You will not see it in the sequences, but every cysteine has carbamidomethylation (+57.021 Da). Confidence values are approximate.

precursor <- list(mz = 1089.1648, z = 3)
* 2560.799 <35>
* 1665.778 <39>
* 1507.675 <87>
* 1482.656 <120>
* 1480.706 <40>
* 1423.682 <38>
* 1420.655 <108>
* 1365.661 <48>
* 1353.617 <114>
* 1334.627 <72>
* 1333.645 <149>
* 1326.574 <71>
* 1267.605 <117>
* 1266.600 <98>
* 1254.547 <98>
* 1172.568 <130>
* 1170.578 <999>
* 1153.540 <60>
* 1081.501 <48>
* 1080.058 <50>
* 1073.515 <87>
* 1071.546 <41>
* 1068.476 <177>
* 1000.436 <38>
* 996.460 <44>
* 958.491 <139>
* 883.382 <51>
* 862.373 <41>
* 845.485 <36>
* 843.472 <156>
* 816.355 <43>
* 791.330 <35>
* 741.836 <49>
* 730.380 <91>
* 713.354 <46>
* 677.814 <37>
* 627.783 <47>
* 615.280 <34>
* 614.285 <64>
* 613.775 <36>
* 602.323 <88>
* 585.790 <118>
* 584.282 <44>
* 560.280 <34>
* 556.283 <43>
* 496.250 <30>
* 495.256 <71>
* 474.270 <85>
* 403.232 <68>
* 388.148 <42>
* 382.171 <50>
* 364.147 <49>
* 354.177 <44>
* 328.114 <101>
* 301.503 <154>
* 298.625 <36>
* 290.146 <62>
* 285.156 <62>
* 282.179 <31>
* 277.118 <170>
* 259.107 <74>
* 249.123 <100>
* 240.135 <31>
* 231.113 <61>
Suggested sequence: LGFEHPSDGQWVEFESSYPDDLQQALDR
Estimated confidence: almost certain, 99%
Formula: C145H205N37O50
Monoisotopic mass: 3264.4636 Da
Error: +2.7 ppm
Cleavages seen: 18 of 27
Stretches of unproven order: L1-H5, P6-D8, G9-Q10, F14-E15, D27-R28
Peaks accounted for:
  290.146 y2
  403.232 y3
  474.270 y4
  602.323 y5
  730.380 y6
  843.472 y7
  958.491 y8
  1073.515 y9
  1170.578 y10
  585.790 y10^2+
  1333.645 y11
  1420.655 y12
  1507.675 y13
  584.282 b5
  883.382 b8
  1068.476 b10
  1254.547 b11
  627.783 b11^2+
  1353.617 b12
  1482.656 b13
  741.836 b13^2+
  713.354 y6-17
  1153.540 y10-17
  556.283 a5
  249.123 FE-28 internal
  259.107 FE-18 internal
  277.118 FE internal
  328.114 PDD internal
  364.147 FES internal
  388.148 SDGQ internal

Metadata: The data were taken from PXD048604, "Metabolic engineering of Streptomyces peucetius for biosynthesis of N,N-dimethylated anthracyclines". Origin (species): Streptomyces peucetius subsp. caesius. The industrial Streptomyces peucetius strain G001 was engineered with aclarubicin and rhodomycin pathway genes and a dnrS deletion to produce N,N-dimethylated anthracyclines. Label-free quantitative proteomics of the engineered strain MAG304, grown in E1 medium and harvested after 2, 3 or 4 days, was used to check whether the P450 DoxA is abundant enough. Digestion: trypsin. Instrument: Q Exactive HF (fragmentation by HCD).